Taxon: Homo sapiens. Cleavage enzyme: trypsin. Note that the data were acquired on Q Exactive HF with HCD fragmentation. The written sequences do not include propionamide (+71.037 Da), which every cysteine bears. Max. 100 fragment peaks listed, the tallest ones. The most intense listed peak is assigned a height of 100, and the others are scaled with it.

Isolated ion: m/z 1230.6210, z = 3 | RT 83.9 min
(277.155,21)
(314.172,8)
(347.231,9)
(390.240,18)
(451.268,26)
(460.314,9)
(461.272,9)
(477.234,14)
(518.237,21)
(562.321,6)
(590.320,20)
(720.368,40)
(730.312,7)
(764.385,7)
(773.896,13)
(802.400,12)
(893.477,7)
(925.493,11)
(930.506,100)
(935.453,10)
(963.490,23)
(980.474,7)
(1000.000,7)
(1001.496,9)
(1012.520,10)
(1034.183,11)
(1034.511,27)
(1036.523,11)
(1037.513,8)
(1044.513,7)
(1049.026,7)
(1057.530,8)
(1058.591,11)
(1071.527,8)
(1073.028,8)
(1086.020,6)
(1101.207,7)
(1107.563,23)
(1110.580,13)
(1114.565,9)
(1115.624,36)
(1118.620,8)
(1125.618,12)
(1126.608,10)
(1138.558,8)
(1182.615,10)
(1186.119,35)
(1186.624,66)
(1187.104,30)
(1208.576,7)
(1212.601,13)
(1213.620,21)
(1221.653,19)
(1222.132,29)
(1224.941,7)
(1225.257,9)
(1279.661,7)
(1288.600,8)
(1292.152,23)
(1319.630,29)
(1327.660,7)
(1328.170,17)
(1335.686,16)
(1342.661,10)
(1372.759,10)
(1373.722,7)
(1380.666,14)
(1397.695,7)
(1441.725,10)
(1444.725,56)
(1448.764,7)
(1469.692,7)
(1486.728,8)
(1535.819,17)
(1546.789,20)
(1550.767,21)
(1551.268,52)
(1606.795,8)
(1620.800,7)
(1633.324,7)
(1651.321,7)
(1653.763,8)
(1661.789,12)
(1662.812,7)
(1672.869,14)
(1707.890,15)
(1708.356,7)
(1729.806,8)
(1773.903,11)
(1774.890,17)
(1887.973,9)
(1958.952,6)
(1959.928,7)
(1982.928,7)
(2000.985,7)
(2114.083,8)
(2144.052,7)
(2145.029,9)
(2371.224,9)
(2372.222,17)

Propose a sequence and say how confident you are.
#1 YILAEPDPHAPDPEKLELDCWAGKPIPGDLYR	99%

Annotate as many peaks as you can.
930.506	y8
1186.624	y20^2 13C
1444.725	y25^2
1551.268	y27^2 13C
720.368	y6
1115.624	y10
1186.119	y20^2
1319.630	b12
451.268	y3
1292.152	y22^2
277.155	b2
518.237	internal PDPHA
1550.767	y27^2
1546.789	y13
590.320	b5
390.240	b3
1328.170	y23^2 13C
1774.890	y15
2372.222	y20 13C
1380.666	b24^2
773.896	y13^2
802.400	b7
1036.523	b9
1058.591	y9
2371.224	y20
461.272	b4
314.172	internal LAE
1000.000	y17-18^2
1327.660	y23^2
2144.052	b19
1224.941	precursor-17^3
562.321	a5

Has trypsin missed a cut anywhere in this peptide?
n = 1; after K15.

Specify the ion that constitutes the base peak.
You are looking at y8 at m/z 930.506, which corresponds to the last 8 residues (PIPGDLYR), charge 1+.

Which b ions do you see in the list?
b2, b3, b4, b5, b7, b9, b12, b19 and b24.